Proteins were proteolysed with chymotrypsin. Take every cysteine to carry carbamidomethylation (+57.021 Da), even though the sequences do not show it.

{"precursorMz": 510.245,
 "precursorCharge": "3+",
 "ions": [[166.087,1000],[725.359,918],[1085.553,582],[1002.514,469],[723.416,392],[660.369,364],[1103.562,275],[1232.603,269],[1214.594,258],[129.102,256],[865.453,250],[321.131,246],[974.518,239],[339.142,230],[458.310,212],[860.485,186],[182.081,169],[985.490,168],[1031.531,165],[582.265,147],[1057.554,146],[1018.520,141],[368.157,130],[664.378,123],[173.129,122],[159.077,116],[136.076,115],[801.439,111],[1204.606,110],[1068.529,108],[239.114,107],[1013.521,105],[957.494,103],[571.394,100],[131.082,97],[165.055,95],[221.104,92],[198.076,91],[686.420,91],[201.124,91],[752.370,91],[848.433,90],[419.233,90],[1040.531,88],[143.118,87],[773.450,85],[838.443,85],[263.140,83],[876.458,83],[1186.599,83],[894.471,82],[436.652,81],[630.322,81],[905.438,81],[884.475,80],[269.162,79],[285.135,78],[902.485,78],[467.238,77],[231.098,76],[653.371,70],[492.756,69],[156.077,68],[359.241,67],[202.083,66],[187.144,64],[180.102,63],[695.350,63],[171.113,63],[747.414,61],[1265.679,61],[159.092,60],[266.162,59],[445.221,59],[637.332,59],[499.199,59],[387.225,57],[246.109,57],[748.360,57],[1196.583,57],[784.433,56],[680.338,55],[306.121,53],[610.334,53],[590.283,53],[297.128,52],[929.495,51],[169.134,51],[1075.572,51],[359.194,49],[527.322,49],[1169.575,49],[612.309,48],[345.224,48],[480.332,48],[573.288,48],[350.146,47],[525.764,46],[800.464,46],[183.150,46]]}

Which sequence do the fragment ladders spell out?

A precursor at m/z 510.245 with charge 3+ means a neutral mass of 1527.713 Da.

b series, reading in from the N-terminus, initial value a proton (1.007):
b2 202.083: +201.076 = a gap that may be N + S (this step gives no order)
b3 339.142: +137.059 = H
b4 467.238: +128.096 = K
b5 582.265: +115.027 = D
b6 695.350: +113.085 = L/I
b7 752.370: +57.020 = G
b8 865.453: +113.083 = L/I
b9 1002.514: +137.061 = H
b10 1103.562: +101.048 = T
b11 1232.603: +129.041 = E
Subtracting water and the last b ion from MH+: 278.11 = a gap that may be D + Y, or F + M (this step gives no order)

Combined: (201.076 Da)HKDLGLHTE(278.11 Da). These steps give only the mass of each gap. Mass does not tell L from I, so L stands for either.

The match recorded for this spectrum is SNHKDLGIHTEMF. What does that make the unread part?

SN weighs 201.075, for the gap of 201.076.
MF weighs 278.109, for the gap of 278.11.
Its calculated mass is 1527.714 Da, and the precursor gives 1527.713.

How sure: 99%
Identified fragments:
166.087,y1 +F
297.128,y2 +M
202.083,b2 +SN
339.142,b3 +H
467.238,b4 +K
582.265,b5 +D
695.350,b6 +L
752.370,b7 +G
865.453,b8 +I
1002.514,b9 +H
1103.562,b10 +T
1232.603,b11 +E
321.131,b3-H2O
848.433,b8-NH3
985.490,b9-NH3
492.756,b9-H2O++
1085.553,b10-H2O
1214.594,b11-H2O
974.518,a9
1075.572,a10
1204.606,a11
350.146,HTE-H2O internal
368.157,HTE internal
499.199,HTEM internal